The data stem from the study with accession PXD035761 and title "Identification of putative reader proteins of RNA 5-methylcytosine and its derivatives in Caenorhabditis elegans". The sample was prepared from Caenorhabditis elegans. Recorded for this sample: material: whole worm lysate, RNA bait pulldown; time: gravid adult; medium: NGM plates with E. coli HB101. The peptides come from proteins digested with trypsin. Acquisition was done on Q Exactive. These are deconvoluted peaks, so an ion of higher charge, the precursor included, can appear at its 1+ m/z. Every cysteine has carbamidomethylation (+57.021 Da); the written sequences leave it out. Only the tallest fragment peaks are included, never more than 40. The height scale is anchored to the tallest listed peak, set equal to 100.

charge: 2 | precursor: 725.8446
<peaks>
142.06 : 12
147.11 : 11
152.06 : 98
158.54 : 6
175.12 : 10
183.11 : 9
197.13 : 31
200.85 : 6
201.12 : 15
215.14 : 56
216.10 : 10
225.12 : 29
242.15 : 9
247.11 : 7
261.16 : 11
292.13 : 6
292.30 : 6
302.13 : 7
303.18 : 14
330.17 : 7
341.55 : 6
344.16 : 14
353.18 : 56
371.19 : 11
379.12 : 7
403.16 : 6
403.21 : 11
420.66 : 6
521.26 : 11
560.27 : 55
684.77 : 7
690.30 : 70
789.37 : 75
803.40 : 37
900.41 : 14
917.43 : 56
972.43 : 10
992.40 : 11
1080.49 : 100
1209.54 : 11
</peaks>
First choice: ELQYQVEEEQR
Conf.: 99%
Monoisotopic mass: 1449.6736 Da; Mass error: +0.7 ppm; Backbone bonds with an ion: 6 of 10; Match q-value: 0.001; Source protein: MYOsin heavy chain structural genes (myo-5, Q21000); Location: 1662-1672; Measured neutral mass: 1449.675 Da
Ion assignments:
ion	m/z
y1	175.12
a2	215.14
b2-H2O	225.12
int. LQ	242.15
int. QY	292.13
y2	303.18
b3-H2O	353.18
b3	371.19
y5	690.30
y6	789.37
y7-NH3	900.41
y7	917.43
y8	1080.49